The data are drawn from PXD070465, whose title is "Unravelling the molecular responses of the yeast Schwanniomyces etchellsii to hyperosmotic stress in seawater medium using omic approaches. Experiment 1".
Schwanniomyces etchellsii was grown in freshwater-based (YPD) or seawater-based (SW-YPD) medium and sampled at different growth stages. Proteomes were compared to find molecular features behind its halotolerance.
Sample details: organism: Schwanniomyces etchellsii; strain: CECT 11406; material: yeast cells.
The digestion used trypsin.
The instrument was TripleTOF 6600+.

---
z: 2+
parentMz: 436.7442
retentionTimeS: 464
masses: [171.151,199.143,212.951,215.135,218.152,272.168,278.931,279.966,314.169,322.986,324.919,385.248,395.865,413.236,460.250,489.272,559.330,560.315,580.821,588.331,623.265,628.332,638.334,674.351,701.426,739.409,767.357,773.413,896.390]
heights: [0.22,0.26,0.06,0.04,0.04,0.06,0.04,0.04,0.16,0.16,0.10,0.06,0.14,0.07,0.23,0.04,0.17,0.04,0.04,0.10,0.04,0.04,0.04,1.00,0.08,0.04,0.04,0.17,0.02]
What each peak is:
| m/z | ion |
|---|---|
| 171.15 | a2 |
| 199.14 | b2 |
| 272.17 | y2 |
| 314.17 | b3 |
| 413.24 | b4 |
| 460.25 | y4 |
| 559.33 | y5 |
| 674.35 | y6 |
| 773.41 | y7 |
Putative peptide: VVDVTSPR
ID confidence: high, 99%
Modified residues: none
Chemical formula: C37H65N11O13
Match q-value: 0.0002
Measured neutral mass: 871.474 Da